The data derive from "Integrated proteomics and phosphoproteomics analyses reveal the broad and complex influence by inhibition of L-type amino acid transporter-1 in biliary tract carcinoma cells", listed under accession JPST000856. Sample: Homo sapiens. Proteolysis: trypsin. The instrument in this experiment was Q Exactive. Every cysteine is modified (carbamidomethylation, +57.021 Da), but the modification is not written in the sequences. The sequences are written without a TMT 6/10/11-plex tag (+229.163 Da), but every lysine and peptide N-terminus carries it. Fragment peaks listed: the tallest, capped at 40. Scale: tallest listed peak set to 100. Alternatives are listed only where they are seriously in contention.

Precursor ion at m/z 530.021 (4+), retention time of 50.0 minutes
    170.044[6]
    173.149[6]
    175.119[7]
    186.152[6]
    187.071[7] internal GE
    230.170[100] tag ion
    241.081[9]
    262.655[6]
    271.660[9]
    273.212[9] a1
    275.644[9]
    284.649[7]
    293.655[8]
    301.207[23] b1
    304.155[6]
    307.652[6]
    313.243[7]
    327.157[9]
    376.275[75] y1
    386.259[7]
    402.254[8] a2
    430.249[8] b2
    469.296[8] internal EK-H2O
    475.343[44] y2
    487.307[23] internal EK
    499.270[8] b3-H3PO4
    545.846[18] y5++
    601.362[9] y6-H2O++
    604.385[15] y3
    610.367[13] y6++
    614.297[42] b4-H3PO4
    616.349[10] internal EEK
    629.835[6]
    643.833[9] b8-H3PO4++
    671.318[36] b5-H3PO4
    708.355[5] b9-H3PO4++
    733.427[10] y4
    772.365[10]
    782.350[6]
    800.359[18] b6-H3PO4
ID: AES[Phospho]DGEEKEEVK
Match probability: 99%
Modifications: phosphorylation on S3
Calculated monoisotopic mass: 2116.0545 Da
Explained intensity: 80%
Backbone bonds with an ion: 8 of 11
Measured neutral mass: 2116.055 Da
Residues the ladder does not order: S3-E6